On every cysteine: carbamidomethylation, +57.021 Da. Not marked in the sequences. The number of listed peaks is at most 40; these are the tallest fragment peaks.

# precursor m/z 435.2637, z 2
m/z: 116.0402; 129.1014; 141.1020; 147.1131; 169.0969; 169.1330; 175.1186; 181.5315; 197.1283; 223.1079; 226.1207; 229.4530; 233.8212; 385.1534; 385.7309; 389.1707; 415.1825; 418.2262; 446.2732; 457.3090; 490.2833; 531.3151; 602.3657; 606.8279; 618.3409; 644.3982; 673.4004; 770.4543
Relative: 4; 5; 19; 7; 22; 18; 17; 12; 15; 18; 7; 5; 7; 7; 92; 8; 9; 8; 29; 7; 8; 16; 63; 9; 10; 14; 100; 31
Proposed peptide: VPAGVSLAR 99%
Mods: none
Molecular formula: C38H68N12O11
Monoisotopic mass: 868.5131 Da
Explained intensity: 73%
Backbone bonds with an ion: 5 of 8
From protein: Polypeptide N-acetylgalactosaminyltransferase 10 (GALNT10, Q86SR1)
Protein positions: 380-388
Precursor neutral mass: 868.513 Da
Interpreted peaks:
internal-PA-28: 141.1020
internal-PA: 169.0969
a2: 169.1330
y1: 175.1186
b2: 197.1283
internal-PAG: 226.1207
y8^2: 385.7309
y4: 446.2732
y6: 602.3657
y7: 673.4004
y8: 770.4543

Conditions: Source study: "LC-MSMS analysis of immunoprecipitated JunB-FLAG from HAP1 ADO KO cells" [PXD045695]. The sample analysed here came from Homo sapiens. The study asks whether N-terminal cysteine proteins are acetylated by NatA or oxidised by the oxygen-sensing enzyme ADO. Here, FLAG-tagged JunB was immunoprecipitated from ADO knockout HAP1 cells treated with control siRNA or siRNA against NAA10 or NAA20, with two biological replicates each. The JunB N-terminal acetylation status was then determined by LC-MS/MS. Sample conditions: strain: HAP1; material: cells; genotype: ADO knockout, transfected with JUNB-FLAG plasmid; health: chronic myelogenous leukemia derived cell line; treatment: non-targeting control siRNA; dose: 25 nM siRNA; medium: IMDM; extract: JUNB-FLAG immunoprecipitation (Flag-Trap), Arg-C digest. Instrument: Orbitrap Eclipse (fragmentation by HCD).